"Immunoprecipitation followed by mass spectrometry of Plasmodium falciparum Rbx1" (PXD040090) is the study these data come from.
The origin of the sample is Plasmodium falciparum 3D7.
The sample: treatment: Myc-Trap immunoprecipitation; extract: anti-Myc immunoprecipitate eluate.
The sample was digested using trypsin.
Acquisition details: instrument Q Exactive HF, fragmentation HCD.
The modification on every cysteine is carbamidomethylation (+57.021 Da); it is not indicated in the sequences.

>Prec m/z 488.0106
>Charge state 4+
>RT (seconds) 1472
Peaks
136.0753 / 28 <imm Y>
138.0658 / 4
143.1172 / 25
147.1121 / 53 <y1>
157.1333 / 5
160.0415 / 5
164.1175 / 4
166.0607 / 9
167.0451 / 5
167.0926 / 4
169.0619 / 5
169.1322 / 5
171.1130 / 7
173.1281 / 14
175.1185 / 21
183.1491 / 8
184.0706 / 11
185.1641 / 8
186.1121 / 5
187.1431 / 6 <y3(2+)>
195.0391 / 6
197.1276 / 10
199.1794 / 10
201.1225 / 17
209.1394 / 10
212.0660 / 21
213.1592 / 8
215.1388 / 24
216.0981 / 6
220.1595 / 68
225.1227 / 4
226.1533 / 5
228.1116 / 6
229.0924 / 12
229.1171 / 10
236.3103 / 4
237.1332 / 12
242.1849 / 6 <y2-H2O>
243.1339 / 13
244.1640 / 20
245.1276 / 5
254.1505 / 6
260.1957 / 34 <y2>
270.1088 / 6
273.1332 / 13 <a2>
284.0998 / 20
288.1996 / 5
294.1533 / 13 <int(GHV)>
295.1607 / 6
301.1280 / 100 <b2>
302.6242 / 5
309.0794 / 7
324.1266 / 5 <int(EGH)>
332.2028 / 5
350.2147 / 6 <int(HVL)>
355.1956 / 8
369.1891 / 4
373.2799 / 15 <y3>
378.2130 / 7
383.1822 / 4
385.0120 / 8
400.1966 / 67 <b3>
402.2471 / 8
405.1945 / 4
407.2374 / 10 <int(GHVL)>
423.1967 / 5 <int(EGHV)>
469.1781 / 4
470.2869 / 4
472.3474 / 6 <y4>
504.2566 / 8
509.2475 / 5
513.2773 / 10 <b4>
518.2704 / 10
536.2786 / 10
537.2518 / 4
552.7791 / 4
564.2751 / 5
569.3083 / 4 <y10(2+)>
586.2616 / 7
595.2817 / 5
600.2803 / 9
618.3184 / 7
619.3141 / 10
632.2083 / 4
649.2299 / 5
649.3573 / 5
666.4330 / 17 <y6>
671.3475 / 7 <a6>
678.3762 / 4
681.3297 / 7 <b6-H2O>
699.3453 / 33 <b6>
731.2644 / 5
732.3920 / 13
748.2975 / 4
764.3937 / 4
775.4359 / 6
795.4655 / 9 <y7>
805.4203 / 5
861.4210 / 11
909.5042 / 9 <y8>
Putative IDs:
- YHVLEGINNNEGHVLIK (99%)
PTMs: none | Formula: C87H137N25O26 | Error: -1.7 ppm | Share of listed intensity explained: 40% | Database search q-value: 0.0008 | Organism: Plasmodium falciparum | Neutral mass: 1948.013 Da